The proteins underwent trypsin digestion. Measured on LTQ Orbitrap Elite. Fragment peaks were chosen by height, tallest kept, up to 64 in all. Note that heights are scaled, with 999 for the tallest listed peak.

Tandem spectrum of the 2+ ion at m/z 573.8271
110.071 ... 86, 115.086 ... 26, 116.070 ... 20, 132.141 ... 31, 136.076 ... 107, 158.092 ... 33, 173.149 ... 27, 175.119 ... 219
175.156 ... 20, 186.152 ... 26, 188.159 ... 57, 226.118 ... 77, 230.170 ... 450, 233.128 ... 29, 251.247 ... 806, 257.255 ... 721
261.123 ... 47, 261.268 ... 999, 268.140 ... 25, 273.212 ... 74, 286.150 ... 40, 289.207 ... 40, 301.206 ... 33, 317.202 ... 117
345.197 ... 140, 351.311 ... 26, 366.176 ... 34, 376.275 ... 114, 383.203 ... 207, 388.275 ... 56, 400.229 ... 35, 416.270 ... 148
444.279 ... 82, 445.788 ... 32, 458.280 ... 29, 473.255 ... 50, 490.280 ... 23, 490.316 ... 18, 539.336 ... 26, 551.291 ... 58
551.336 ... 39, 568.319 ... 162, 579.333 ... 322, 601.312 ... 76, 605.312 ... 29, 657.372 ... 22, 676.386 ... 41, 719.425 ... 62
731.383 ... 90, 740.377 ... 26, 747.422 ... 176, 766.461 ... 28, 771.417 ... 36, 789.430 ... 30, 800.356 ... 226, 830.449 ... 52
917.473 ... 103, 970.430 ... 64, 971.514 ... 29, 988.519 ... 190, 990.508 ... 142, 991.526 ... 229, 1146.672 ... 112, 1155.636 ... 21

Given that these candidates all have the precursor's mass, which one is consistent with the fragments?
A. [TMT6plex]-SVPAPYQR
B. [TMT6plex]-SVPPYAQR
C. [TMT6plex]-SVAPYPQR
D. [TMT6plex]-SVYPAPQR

D, peptide [TMT6plex]-SVYPAPQR. The b and y ion matches total 5 for A, 5 for B, 7 for C and 10 for D.

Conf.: 0.99
Identified fragments: 136.076 Y immonium, 158.092 y_1-NH3+, 175.119 y_1+, 230.170 whole tag, 286.150 y_2-NH3+, 289.207 a_1+, 317.202 b_1+, 383.203 y_3-NH3+, 388.275 a_2+, 400.229 y_3+, 416.270 b_2+, 551.291 y_5-NH3+, 551.336 a_3+, 568.319 y_5+, 579.333 b_3+, 676.386 b_4+, 719.425 a_5+, 731.383 y_6+, 747.422 b_5+, 830.449 y_7+